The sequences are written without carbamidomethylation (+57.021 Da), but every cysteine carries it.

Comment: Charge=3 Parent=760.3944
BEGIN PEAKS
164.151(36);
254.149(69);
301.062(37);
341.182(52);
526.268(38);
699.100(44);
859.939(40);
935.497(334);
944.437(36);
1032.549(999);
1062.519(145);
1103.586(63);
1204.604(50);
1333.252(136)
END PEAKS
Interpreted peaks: y_4 (526.268) | y_8 (935.497) | y_9 (1032.549) | y_10 (1103.586) | b_9-H2O (944.437)
Leading candidate: QFAETQISGLTAPPAQLSYTR
Confidence: possible
Precursor neutral mass: 2278.161 Da

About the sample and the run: Sample species: Verticillium dahliae JR2. enzyme=trypsin. Mass spectrometer: Q Exactive HF. Multiply charged fragments may be listed at their singly charged m/z, since the data were charge-deconvoluted.